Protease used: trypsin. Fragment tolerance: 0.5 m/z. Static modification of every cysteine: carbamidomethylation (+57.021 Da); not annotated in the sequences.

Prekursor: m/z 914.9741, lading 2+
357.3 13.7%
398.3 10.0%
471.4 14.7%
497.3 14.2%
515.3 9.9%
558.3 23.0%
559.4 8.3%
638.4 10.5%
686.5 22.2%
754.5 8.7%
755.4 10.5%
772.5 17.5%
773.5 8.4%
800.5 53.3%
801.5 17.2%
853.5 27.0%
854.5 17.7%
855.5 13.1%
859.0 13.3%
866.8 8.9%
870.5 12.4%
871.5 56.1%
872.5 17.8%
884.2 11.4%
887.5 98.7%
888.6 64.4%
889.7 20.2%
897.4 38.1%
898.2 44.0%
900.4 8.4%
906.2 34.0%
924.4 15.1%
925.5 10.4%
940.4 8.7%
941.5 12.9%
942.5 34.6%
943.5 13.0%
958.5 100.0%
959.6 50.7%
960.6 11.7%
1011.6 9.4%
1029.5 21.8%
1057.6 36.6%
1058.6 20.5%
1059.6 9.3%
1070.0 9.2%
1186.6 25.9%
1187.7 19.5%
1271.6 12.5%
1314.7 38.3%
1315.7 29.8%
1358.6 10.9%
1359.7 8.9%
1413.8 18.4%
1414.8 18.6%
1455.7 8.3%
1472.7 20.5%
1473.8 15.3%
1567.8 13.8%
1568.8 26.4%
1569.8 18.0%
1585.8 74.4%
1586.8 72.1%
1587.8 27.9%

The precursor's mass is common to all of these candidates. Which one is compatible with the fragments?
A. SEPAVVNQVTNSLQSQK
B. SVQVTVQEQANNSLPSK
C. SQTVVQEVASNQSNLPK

Answer C: SQTVVQEVASNQSNLPK.

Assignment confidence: confident
Ion assignments: 958.5 is y9, 887.5 is y8, 1585.8 is b15, 1586.8 is b15 M+1, 888.6 is y8 M+1, 871.5 is b8, 800.5 is y7, 959.6 is y9 M+1, 1314.7 is y12, 1057.6 is y10, 942.5 is b9, 906.2 is prec-18^2+, 1315.7 is y12 M+1, 853.5 is b8-18, 1568.8 is b15-17, 1186.6 is y11, 558.3 is y5, 686.5 is y6, 1029.5 is b10, 1472.7 is b14, 1058.6 is y10 M+1, 1187.7 is y11 M+1, 1414.8 is y13 M+1, 1413.8 is y13, 1569.8 is b15-17 M+1, 872.5 is b8 M+1, 854.5 is b8-18 M+1, 772.5 is b7, 801.5 is y7 M+1, 1473.8 is b14 M+1, 924.4 is b9-18, 471.4 is y4, 497.3 is b5-18, 1567.8 is b15-18, 357.3 is y3, 943.5 is b9 M+1, 941.5 is y9-17, 1271.6 is b12, 1358.6 is b13, 755.4 is b7-17, 925.5 is b9-18 M+1, 398.3 is b4-18, 515.3 is b5, 1359.7 is b13 M+1, 754.5 is b7-18, 773.5 is b7 M+1, 1455.7 is b14-17, 559.4 is y5 M+1